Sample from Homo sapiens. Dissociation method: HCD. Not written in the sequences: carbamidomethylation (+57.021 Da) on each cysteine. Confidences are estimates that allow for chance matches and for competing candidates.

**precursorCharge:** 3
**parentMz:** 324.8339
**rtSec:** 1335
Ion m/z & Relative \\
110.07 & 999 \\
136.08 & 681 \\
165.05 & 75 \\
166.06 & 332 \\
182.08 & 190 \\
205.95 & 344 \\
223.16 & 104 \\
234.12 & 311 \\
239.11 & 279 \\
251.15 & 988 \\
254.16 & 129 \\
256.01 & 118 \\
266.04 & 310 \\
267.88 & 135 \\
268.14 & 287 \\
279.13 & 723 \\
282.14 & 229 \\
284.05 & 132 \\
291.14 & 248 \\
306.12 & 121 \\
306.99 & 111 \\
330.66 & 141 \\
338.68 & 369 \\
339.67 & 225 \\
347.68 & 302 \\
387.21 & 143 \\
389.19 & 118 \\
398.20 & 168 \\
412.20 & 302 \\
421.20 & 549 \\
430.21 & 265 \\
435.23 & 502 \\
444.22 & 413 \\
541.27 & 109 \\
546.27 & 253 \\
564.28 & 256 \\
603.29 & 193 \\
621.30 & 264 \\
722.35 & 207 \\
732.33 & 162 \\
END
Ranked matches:
#1 IHTGERPY | 65%
#2 LHTGERPY | 30%
These differ only by I and L, which have the same mass.
Fragment matches, assuming the first: {"110.07": "immonium H", "251.15": "b2", "279.13": "y2", "136.08": "immonium Y", "421.20": "y7-18^2", "435.23": "y3", "444.22": "int TGER", "338.68": "b6-18^2", "347.68": "b6^2", "239.11": "int HT", "430.21": "y7^2", "621.30": "y5", "564.28": "y4", "546.27": "y4-18", "722.35": "y6", "603.29": "y5-18", "182.08": "y1", "387.21": "b7-18^2", "254.16": "int RP", "223.16": "a2"}